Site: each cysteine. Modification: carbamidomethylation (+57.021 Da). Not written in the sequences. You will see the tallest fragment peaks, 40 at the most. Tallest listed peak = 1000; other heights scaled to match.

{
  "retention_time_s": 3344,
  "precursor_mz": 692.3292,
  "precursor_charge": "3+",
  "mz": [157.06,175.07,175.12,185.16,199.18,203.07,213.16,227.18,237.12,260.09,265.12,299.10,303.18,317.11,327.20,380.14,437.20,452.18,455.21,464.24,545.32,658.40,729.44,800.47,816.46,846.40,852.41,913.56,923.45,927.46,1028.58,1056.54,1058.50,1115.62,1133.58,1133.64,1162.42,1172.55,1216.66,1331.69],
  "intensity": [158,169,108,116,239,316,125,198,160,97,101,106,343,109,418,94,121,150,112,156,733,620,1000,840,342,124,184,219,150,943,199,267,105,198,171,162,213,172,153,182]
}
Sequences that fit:
  SDGGYTYDTSDLAAIKQ[Deamidated]RL (confidence 0.50)
  SDGGYTYDTSDLAAIKQRL picked at isotope +1 (confidence 0.35)
Precursor neutral mass: 2073.966 Da
Ions assigned, assuming the first:
a2: 175.07
b2: 203.07
b3: 260.09
b4-H2O: 299.10
b4: 317.11
b11: 1162.42

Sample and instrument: Species sampled: Homo sapiens. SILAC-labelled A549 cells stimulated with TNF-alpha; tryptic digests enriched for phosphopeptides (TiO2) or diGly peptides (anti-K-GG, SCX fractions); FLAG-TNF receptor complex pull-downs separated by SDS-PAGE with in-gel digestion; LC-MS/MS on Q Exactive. Fragmentation by HCD.